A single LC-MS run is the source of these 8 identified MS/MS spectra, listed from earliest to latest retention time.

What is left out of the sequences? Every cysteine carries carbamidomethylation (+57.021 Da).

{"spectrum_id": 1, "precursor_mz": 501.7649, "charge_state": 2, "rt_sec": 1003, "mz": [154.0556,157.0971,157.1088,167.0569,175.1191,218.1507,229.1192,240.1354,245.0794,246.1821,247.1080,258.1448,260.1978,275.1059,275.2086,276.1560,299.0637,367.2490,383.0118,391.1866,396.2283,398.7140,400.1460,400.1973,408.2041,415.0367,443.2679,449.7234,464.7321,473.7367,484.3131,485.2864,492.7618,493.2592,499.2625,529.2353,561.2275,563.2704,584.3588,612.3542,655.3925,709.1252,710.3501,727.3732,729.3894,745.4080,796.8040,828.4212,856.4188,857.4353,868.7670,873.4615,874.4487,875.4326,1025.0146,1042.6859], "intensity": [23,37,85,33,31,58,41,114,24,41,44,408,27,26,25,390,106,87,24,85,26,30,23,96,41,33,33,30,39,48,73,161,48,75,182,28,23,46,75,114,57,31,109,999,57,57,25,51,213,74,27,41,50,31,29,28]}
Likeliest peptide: RNEVIDEK
Confidence: firm
Mods: none
Share of listed intensity explained: 59%
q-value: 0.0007
Assignments: [(229.1192, "internal EV"), (245.0794, "internal DE"), (258.1448, "y2-H2O"), (276.1560, "y2"), (391.1866, "y3"), (400.1973, "b3"), (492.7618, "precursor-H2O^2"), (493.2592, "precursor-NH3^2"), (499.2625, "b4"), (612.3542, "b5"), (710.3501, "b6-NH3"), (727.3732, "b6"), (828.4212, "y7-H2O"), (856.4188, "b7")]

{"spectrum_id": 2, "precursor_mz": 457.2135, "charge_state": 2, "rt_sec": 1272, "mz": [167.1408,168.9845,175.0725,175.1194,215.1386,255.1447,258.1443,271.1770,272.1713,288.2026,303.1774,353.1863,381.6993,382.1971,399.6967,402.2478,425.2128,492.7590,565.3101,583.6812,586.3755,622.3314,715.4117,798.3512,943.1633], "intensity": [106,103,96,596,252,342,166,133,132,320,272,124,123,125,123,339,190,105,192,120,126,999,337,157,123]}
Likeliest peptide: SGM[+15.9949]GYVGAR
Confidence: firm
Mods: oxidation on M3
Share of listed intensity explained: 45%
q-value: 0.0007
Assignments: [(175.1194, "y1"), (303.1774, "y3"), (402.2478, "y4"), (425.2128, "precursor-CH4SO^2"), (565.3101, "y5"), (622.3314, "y6")]

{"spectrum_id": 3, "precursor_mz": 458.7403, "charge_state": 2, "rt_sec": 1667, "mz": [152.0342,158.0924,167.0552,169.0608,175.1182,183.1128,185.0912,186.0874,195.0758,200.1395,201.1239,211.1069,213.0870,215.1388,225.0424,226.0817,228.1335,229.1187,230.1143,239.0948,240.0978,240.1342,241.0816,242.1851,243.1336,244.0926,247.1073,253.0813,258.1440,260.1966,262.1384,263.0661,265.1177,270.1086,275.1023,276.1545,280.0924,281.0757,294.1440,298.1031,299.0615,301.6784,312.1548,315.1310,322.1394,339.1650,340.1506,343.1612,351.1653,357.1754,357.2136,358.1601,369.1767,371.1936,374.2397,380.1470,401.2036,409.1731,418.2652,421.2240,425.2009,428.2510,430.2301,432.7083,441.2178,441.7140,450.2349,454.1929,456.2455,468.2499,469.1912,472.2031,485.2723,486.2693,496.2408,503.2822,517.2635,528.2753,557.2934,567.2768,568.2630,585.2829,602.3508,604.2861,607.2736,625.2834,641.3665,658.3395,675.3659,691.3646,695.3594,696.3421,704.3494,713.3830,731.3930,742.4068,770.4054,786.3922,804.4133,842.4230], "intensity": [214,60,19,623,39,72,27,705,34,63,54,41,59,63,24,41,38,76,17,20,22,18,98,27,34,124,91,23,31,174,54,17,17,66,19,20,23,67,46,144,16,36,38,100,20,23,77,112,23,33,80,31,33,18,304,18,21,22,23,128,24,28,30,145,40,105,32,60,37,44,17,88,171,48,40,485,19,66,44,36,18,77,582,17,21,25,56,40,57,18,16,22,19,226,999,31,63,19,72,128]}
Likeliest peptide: GQEVENLK
Confidence: firm
Mods: none
Share of listed intensity explained: 68%
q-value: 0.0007
Assignments: [(158.0924, "a2"), (169.0608, "b2-NH3"), (186.0874, "b2"), (200.1395, "internal NL-CO"), (201.1239, "internal EV-CO"), (211.1069, "internal EV-H2O"), (226.0817, "internal EN-H2O"), (228.1335, "internal NL"), (229.1187, "internal EV"), (242.1851, "y2-H2O"), (244.0926, "internal EN"), (260.1966, "y2"), (298.1031, "b3-NH3"), (301.6784, "y5^2"), (315.1310, "b3"), (339.1650, "internal QEV-H2O"), (340.1506, "internal EVE-H2O"), (343.1612, "internal VEN"), (357.1754, "internal QEV"), (357.2136, "y3-NH3"), (358.1601, "internal EVE"), (374.2397, "y3"), (421.2240, "y7-H2O^2"), (430.2301, "y7^2"), (456.2455, "internal VENL"), (472.2031, "internal EVEN"), (485.2723, "y4-H2O"), (503.2822, "y4"), (602.3508, "y5"), (713.3830, "y6-H2O"), (731.3930, "y6"), (842.4230, "y7-NH3")]

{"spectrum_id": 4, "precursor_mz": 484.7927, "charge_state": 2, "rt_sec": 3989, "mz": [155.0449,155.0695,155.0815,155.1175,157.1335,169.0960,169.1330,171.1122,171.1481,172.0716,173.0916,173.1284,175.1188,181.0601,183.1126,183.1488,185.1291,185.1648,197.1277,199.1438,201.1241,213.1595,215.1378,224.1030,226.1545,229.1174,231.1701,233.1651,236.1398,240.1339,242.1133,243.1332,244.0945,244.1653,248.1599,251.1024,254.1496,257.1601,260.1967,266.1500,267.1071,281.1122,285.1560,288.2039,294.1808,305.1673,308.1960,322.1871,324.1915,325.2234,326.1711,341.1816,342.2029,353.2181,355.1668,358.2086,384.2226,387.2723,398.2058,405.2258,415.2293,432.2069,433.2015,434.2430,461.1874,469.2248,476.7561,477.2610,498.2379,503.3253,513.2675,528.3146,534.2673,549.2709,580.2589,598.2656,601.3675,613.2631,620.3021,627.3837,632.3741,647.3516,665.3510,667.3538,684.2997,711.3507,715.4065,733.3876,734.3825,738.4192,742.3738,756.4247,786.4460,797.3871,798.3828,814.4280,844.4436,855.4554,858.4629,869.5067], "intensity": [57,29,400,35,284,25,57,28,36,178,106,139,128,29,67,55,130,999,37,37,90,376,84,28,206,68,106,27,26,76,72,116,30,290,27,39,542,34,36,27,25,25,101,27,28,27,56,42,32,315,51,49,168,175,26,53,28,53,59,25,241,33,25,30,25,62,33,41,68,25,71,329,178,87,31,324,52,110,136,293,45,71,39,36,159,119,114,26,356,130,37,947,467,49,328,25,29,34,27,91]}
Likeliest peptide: VIEVLGNPK
Confidence: firm
Mods: none
Share of listed intensity explained: 37%
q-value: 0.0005
Assignments: [(185.1648, "a2"), (213.1595, "b2"), (226.1545, "y2-H2O"), (244.1653, "y2"), (285.1560, "internal LGN"), (324.1915, "b3-H2O"), (341.1816, "y3-NH3"), (342.2029, "b3"), (358.2086, "y3"), (384.2226, "internal VLGN"), (398.2058, "y4-NH3"), (415.2293, "y4"), (528.3146, "y5"), (627.3837, "y6"), (738.4192, "y7-H2O"), (756.4247, "y7"), (869.5067, "y8")]

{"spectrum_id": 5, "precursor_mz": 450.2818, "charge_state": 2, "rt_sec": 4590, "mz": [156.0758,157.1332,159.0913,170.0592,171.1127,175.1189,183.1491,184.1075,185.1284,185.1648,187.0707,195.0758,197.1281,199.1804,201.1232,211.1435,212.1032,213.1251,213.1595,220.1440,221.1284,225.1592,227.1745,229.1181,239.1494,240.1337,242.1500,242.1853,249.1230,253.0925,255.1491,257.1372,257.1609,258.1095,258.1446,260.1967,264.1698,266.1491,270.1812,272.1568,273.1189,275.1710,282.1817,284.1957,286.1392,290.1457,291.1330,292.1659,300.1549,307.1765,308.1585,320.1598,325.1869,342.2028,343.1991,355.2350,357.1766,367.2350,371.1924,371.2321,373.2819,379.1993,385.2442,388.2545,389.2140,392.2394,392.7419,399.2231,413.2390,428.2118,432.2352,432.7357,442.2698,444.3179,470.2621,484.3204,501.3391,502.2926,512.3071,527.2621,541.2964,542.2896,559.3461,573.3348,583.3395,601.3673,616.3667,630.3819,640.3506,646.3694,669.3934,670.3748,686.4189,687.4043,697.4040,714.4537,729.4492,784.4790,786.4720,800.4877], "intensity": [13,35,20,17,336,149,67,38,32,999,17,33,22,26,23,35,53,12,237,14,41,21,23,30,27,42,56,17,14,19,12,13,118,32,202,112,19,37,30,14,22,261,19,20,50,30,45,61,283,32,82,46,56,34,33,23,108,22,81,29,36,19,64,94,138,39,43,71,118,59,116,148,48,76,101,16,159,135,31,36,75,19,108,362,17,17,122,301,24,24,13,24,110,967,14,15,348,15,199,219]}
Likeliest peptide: LVADLIQK
Confidence: firm
Mods: none
Share of listed intensity explained: 47%
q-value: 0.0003
Assignments: [(185.1648, "a2"), (213.1595, "b2"), (257.1609, "y2-H2O"), (258.1446, "y2-NH3"), (275.1710, "y2"), (284.1957, "b3"), (286.1392, "internal VAD"), (300.1549, "internal ADL"), (342.2028, "internal DLI"), (355.2350, "internal LIQ"), (371.2321, "y3-NH3"), (388.2545, "y3"), (399.2231, "b4"), (413.2390, "internal ADLI"), (470.2621, "internal DLIQ"), (501.3391, "y4"), (512.3071, "b5"), (616.3667, "y5"), (669.3934, "y6-H2O"), (670.3748, "y6-NH3"), (687.4043, "y6"), (786.4720, "y7")]

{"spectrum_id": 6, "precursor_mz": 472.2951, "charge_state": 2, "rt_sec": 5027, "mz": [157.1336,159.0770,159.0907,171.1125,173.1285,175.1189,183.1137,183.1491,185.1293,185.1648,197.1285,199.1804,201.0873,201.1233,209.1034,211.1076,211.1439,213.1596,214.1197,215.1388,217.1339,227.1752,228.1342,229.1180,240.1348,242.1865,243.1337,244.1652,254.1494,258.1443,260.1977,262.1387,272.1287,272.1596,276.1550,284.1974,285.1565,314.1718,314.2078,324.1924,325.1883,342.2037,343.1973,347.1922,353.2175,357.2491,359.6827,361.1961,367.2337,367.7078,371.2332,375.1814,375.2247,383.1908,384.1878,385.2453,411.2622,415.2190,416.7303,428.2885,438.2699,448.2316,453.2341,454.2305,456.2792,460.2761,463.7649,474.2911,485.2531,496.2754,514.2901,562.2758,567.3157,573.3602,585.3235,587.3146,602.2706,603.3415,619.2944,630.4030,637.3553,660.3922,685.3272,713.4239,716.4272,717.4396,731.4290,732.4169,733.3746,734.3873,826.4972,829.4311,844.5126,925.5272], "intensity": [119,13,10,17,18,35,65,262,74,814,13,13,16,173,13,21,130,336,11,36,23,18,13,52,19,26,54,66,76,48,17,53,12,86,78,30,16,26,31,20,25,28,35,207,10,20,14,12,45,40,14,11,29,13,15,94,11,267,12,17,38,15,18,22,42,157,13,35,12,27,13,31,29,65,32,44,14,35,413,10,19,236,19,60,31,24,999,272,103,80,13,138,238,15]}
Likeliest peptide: VLASILAEK
Confidence: firm
Mods: none
Share of listed intensity explained: 57%
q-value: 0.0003
Assignments: [(157.1336, "internal LA-CO"), (159.0770, "internal AS"), (173.1285, "internal SI-CO"), (183.1137, "internal SI-H2O"), (185.1293, "internal LA"), (185.1648, "a2"), (199.1804, "internal IL-CO"), (201.0873, "internal AE"), (201.1233, "internal SI"), (213.1596, "b2"), (227.1752, "internal IL"), (254.1494, "internal LAS-H2O"), (258.1443, "y2-H2O"), (272.1596, "internal LAS"), (276.1550, "y2"), (284.1974, "b3"), (314.1718, "internal LAE"), (314.2078, "internal SIL"), (347.1922, "y3"), (353.2175, "b4-H2O"), (385.2453, "internal LASI"), (460.2761, "y4"), (573.3602, "y5"), (660.3922, "y6"), (713.4239, "y7-H2O"), (731.4290, "y7"), (826.4972, "y8-H2O"), (844.5126, "y8")]

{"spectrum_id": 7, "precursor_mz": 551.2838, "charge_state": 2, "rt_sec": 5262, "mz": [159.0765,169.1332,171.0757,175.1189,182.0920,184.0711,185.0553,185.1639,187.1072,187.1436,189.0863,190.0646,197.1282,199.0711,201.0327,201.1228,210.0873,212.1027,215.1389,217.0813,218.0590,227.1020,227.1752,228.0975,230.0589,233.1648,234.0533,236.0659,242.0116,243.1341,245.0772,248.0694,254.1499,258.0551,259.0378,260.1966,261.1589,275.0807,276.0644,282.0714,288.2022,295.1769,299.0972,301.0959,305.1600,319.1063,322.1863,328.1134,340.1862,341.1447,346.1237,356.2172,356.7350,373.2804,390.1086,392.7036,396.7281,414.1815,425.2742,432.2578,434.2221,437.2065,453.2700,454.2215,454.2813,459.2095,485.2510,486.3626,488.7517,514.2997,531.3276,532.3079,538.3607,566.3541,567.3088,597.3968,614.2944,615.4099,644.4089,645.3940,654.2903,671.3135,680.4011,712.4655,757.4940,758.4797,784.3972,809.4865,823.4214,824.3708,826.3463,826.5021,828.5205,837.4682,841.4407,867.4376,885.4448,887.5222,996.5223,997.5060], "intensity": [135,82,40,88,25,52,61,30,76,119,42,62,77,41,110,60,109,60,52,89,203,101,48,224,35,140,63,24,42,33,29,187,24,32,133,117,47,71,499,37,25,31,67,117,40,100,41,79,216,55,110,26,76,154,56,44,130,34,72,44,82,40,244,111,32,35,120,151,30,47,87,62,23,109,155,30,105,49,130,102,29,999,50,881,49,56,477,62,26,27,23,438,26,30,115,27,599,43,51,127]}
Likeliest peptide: DCNPELLIK
Confidence: firm
Mods: only the fixed ones
Share of listed intensity explained: 32%
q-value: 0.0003
Assignments: [(248.0694, "a2"), (258.0551, "b2-H2O"), (260.1966, "y2"), (276.0644, "b2"), (340.1862, "internal PEL"), (341.1447, "internal NPE"), (356.2172, "internal ELL"), (356.7350, "y6^2"), (373.2804, "y3"), (390.1086, "b3"), (453.2700, "internal PELL"), (485.2510, "y8-NH3^2"), (486.3626, "y4"), (566.3541, "internal PELLI"), (597.3968, "y5-H2O"), (615.4099, "y5"), (712.4655, "y6"), (809.4865, "y7-NH3"), (824.3708, "b7-H2O"), (826.5021, "y7")]

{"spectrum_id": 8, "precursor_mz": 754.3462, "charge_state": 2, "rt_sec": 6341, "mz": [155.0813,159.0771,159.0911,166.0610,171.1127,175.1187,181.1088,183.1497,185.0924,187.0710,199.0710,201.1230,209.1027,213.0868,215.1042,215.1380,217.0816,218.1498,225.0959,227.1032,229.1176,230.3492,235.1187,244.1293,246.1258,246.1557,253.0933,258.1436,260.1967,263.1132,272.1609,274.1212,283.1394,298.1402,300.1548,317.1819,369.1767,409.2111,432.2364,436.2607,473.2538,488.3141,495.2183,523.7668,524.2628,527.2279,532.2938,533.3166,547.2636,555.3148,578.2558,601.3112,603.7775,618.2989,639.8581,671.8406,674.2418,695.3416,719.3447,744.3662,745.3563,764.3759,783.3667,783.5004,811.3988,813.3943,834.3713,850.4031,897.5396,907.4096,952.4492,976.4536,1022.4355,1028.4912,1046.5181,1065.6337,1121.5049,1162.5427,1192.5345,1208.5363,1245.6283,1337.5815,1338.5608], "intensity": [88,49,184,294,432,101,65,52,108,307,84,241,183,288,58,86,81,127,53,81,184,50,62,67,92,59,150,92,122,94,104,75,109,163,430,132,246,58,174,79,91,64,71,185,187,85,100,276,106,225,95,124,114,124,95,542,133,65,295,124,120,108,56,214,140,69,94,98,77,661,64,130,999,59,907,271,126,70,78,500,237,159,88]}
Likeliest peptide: AVESVDGMTADWAR
Confidence: firm
Mods: none
Share of listed intensity explained: 34%
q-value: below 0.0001
Assignments: [(159.0911, "W immonium"), (171.1127, "b2"), (175.1187, "y1"), (246.1557, "y2"), (272.1609, "a3"), (300.1548, "b3"), (369.1767, "b4-H2O"), (432.2364, "y3"), (547.2636, "y4"), (618.2989, "y5"), (719.3447, "y6"), (907.4096, "y8"), (1022.4355, "y9"), (1121.5049, "y10"), (1208.5363, "y11"), (1337.5815, "y12")]

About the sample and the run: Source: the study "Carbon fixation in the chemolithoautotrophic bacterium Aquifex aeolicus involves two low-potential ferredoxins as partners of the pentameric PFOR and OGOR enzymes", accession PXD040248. Sample: Aquifex aeolicus. The sample: strain: VF5; material: cells; medium: SME mineral medium with thiosulfate under H2/CO2; time: late exponential phase; extract: total protein extract (5% SDS), S-Trap digestion. Proteins were cut into peptides with trypsin. Instrument and fragmentation method: Q Exactive, HCD.